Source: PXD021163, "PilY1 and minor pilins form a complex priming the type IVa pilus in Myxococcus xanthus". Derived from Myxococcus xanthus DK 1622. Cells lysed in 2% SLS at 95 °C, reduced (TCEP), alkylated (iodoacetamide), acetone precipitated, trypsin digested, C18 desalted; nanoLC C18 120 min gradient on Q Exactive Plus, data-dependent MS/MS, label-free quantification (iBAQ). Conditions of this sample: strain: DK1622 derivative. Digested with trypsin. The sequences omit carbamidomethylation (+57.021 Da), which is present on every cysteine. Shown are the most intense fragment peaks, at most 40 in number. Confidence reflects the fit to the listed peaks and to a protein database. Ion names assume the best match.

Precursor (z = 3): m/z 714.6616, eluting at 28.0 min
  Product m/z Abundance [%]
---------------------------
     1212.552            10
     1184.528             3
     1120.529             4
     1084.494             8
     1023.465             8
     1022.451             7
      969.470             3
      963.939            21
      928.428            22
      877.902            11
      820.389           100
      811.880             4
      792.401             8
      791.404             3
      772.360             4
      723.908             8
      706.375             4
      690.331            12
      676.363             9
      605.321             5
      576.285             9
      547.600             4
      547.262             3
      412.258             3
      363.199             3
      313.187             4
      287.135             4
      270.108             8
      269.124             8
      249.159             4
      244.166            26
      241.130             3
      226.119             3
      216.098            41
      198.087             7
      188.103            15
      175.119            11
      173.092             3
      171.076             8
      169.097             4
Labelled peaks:
- 820.389: y15++
- 216.098: b2
- 928.428: y17++
- 963.939: y18++
- 188.103: a2
- 690.331: y6
- 175.119: y1
- 877.902: y16++
- 270.108: b3-NH3
- 269.124: b3-H2O
- 198.087: b2-H2O
- 287.135: b3
- 811.880: y15-NH3++
- 173.092: int TA
Hits:
1) NTATDPYSGGRNFAGHYSAR, 90%
Mods: none; Error: -2.1 ppm; Explained intensity: 63%; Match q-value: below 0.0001; Protein match: 2-oxoisovalerate dehydrogenase subunit alpha (MXAN_4564, Q1D3P1); Precursor neutral mass: 2140.963 Da